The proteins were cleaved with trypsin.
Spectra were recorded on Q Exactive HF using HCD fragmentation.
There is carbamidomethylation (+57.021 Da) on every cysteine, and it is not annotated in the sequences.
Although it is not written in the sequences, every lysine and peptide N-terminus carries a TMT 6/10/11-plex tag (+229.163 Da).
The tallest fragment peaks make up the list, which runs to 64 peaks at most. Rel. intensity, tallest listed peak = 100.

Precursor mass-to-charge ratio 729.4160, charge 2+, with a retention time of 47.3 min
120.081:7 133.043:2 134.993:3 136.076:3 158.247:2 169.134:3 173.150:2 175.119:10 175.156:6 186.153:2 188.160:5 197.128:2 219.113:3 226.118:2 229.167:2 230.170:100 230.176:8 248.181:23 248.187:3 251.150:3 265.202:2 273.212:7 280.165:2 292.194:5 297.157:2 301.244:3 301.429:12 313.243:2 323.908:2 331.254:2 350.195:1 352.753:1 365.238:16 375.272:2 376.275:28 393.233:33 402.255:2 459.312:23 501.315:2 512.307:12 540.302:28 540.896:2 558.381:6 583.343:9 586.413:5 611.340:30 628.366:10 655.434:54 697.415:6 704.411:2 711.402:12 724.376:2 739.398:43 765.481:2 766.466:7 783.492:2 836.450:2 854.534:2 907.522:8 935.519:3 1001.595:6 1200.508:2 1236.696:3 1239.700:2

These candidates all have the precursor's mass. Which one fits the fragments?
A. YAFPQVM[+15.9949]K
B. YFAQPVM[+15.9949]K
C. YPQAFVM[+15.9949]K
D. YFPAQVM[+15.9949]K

YFAQPVM[+15.9949]K, choice B. In terms of matched b and y ions, the counts are 5 for A, 7 for B, 4 for C and 5 for D.

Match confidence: 0.99
Fragment matches:
- 120.081: immonium F
- 136.076: immonium Y
- 230.170: cleaved tag
- 297.157: AQP internal
- 365.238: a1
- 376.275: y1
- 393.233: b1
- 459.312: y2-CH4SO
- 512.307: a2
- 540.302: b2
- 558.381: y3-CH4SO
- 583.343: a3
- 611.340: b3
- 655.434: y4-CH4SO
- 697.415: parent-CH4SO^2+
- 711.402: a4
- 739.398: b4
- 783.492: y5-CH4SO
- 836.450: b5
- 854.534: y6-CH4SO
- 907.522: a6
- 935.519: b6
- 1001.595: y7-CH4SO